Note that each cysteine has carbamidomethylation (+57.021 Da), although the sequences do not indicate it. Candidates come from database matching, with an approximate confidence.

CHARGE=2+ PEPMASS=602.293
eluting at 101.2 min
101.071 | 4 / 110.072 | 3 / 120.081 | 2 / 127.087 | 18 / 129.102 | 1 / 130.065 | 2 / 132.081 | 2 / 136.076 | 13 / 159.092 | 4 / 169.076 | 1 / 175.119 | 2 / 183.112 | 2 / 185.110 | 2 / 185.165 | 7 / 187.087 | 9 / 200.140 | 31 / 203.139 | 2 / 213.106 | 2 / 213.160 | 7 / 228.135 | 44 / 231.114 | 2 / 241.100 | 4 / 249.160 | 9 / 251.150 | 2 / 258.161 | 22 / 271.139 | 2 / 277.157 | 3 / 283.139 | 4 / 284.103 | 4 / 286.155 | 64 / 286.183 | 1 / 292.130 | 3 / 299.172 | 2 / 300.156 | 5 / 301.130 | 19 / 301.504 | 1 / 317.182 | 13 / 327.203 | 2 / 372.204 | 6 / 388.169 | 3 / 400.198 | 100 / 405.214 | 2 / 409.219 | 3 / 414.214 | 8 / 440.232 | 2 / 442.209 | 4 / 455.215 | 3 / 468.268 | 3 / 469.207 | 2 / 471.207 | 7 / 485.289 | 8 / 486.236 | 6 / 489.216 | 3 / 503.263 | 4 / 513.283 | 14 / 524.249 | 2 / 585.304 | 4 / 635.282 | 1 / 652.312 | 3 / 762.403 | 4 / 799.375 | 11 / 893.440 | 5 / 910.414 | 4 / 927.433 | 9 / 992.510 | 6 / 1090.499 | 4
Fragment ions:
- immonium Q, 101.071
- immonium F, 120.081
- immonium Y, 136.076
- y1+, 175.119
- a2+, 249.160
- b2+, 277.157
- b3+, 405.214
- y3+, 409.219
- y7-H2O++, 455.215
- y4+, 524.249
- y5-NH3+, 635.282
- y5+, 652.312
- y6+, 799.375
- y7-NH3+, 910.414
- y7+, 927.433
- y8+, 1090.499
Match: IYQFQDFSR
Match probability: 90%
Modifications: none
Bonds covered: 7 of 8
Source protein: Pre-rRNA-processing protein TSR1 homolog (SMG6, A0A8V1ANL1)
Position in protein: 531-539
Species: Gallus gallus
Order taken from the database: F7-S8

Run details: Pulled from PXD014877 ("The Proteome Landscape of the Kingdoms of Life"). Sample conditions: organism: Gallus gallus; fraction: high-pH fraction 7. The digestion used trypsin. Spectra from Q Exactive, fragmentation method HCD.